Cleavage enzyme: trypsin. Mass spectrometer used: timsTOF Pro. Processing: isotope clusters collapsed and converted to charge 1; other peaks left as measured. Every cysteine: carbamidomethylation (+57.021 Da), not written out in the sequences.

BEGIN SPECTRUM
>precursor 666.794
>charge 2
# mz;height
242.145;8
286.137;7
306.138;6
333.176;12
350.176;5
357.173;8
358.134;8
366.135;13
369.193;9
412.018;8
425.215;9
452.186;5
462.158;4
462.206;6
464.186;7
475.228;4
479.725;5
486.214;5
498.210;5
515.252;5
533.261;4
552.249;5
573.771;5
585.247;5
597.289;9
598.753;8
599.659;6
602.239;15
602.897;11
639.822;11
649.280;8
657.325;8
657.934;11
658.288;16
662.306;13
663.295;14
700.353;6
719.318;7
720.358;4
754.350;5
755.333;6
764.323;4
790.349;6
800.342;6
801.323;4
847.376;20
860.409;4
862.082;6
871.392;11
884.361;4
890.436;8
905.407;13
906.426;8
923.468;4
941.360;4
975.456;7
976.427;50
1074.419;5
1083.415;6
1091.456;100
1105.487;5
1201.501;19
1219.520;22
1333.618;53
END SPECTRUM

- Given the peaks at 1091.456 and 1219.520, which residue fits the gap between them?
  Observed 128.064, residue mass 128.059, matched to glutamine (Q).

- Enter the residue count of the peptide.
  Residue count: 12.

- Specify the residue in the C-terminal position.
  Lysine, written K.

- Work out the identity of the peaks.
  333.176 y3 +GEK | 533.261 y5 +AE | 662.306 y6 +E | 790.349 y7 +Q | 847.376 y8 +G | 976.427 y9 +E | 1091.456 y10 +D | 1219.520 y11 +Q | 242.145 b2 +LQ | 357.173 b3 +D | 486.214 b4 +E | 800.342 b7 +GQE | 871.392 b8 +A | 515.252 y5-H2O | 1074.419 y10-NH3 | 1201.501 y11-H2O | 658.288 precursor-NH3^2+

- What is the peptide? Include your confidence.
  - LQDEGQEAEGEK, probability 0.90

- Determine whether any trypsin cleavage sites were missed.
  Missed sites: 0.

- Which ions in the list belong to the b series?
  b2, b3, b4, b7 and b8.

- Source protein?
  Antiviral innate immune response effector IFIT1 (IFIT1, P09914), residues 227 to 238; it is shared, with other genes numbering 1.

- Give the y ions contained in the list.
  y3, y5, y6, y7, y8, y9, y10 and y11.